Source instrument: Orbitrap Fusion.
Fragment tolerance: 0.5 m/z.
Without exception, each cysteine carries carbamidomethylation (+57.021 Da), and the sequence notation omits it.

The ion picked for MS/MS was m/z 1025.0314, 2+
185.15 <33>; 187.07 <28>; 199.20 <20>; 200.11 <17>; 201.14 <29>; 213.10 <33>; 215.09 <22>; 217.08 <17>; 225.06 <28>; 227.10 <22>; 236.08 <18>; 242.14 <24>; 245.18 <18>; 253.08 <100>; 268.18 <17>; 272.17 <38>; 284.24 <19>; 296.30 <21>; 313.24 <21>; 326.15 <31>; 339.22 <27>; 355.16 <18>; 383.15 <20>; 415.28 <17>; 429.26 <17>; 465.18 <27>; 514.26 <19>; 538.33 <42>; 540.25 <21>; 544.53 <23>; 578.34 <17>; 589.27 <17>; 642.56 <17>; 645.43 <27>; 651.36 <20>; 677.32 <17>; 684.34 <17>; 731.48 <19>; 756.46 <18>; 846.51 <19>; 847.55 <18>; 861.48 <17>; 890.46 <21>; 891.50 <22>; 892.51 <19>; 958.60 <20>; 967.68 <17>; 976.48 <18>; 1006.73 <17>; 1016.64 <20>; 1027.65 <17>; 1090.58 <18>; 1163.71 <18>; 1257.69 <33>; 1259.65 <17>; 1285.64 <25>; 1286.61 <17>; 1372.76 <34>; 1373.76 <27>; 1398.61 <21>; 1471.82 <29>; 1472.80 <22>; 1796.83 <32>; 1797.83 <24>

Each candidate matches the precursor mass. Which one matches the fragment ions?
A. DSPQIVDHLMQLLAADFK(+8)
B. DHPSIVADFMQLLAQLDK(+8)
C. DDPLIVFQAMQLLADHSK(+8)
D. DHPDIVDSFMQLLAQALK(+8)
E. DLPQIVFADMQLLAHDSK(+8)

D - DHPDIVDSFMQLLAQALK(+8).

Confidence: almost certain, 99%
Peak annotations: a(2) 225.06; b(2)-NH3 236.08; b(2) 253.08; y(2) 268.18; y(3) 339.22; b(4) 465.18; y(5) 538.33; b(5) 578.34; y(6) 651.36; b(6) 677.32; b(13) 2+ 756.46; b(8)-H2O 861.48; b(16) 2+ 891.50; y(8) 892.51; y(17)-H2O 2+ 958.60; y(17) 2+ 967.68; y(11) 1257.69; b(11) 1285.64; b(11) isotope 1286.61; y(12) 1372.76; y(12) isotope 1373.76; b(12) 1398.61; y(13) 1471.82; y(13) isotope 1472.80; y(16) 1796.83; y(16) isotope 1797.83